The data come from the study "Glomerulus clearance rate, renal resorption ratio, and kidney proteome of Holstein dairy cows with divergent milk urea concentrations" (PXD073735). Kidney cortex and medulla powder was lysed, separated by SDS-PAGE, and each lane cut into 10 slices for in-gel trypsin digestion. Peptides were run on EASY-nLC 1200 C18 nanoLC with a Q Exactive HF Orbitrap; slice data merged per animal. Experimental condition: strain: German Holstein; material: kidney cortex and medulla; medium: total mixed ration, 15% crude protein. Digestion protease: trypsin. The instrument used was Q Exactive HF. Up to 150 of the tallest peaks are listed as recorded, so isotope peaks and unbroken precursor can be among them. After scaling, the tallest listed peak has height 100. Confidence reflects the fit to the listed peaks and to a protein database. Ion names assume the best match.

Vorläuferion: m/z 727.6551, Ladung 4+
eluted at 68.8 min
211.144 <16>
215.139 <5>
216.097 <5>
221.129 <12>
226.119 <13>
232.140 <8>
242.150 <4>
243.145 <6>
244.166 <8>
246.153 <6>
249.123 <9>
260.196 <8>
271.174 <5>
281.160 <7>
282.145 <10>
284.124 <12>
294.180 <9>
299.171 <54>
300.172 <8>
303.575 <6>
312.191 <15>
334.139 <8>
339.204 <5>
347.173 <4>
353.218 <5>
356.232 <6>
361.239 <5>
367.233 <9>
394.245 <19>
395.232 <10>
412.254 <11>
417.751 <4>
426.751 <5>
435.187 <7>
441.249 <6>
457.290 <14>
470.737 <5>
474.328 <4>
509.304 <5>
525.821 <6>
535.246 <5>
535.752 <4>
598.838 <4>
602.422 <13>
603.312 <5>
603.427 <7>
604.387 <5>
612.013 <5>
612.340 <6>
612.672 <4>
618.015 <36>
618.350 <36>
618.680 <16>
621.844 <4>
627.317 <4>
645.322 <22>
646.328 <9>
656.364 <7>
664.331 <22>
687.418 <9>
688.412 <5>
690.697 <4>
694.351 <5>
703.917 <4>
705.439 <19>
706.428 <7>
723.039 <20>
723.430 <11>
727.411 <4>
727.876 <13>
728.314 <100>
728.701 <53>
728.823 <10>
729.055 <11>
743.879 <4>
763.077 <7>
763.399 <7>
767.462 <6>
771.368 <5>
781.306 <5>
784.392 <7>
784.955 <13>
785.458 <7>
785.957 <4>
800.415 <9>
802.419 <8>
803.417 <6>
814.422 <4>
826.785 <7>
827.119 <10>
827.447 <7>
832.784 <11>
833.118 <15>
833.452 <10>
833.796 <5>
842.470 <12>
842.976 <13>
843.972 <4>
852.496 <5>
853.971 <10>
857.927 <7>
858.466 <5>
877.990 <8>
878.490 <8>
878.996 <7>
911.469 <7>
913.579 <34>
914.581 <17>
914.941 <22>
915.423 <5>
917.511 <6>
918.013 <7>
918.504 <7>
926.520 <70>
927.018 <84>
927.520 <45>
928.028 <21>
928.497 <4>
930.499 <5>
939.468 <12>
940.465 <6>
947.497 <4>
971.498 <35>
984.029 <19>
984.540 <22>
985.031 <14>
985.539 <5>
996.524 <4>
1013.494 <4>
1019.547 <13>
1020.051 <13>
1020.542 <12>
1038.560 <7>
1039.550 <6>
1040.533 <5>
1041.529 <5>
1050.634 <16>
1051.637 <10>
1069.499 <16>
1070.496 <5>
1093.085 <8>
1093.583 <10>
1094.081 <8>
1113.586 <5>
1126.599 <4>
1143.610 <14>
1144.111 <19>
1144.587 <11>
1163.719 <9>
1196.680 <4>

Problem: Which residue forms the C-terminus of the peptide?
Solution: Lysine (K).

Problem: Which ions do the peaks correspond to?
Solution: 211.144: int. LP; 215.139: int. LT; 221.129: int. TF-CO; 243.145: int. NK; 249.123: int. TF; 260.196: y2; 271.174: a3; 281.160: b3-H2O; 282.145: b3-NH3; 284.124: int. ADP; 294.180: int. PLT-H2O; 299.171: b3; 300.172: b3 M+1; 312.191: int. PLT; 334.139: int. FAD; 356.232: int. NKI; 361.239: y3; 394.245: b4-H2O; 395.232: b4-NH3; 412.254: b4; 435.187: int. TFAD; 457.290: y8++; 474.328: y4; 509.304: b5; 525.821: y9++; 602.422: y5; 603.427: y5 M+1; 604.387: b6-H2O; 618.015: y16+++; 618.350: y16+++ M+1; 618.680: y16+++ M+2; 645.322: int. PLTFAD; 646.328: int. PLTFAD M+1; 656.364: y17+++; 705.439: b7-H2O; 723.430: b7; 784.955: y13++; 785.458: y13++ M+1; 785.957: y13++ M+2; 832.784: y22+++; 833.118: y22+++ M+1; 833.452: y22+++ M+2; 842.470: y14++; 842.976: y14++ M+1; 852.496: b8-H2O; 877.990: y15++; 878.490: y15++ M+1; 878.996: y15++ M+2; 913.579: y8; 914.581: y8 M+1; 917.511: y16-H2O++; 918.013: y16-H2O++ M+1; 926.520: y16++; 927.018: y16++ M+1; 927.520: y16++ M+2; 928.028: y16++ M+3; 984.029: y17++; 1019.547: y18++; 1020.051: y18++ M+1; 1038.560: b10-H2O; 1039.550: b10-NH3; 1050.634: y9; 1051.637: y9 M+1; 1093.085: y19++; 1093.583: y19++ M+1; 1094.081: y19++ M+2; 1143.610: y20++; 1144.111: y20++ M+1; 1144.587: b21-H2O++; 1163.719: y10

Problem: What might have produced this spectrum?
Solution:
#1 QGLLPLTFADPADYNKIHPVDKLTIK	99%

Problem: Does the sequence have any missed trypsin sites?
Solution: The sequence shows 2: after K16 and K22.

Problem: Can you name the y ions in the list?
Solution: y2, y3, y4, y5, y8, y9, y10, y13, y14, y15, y16, y17, y18, y19, y20 and y22.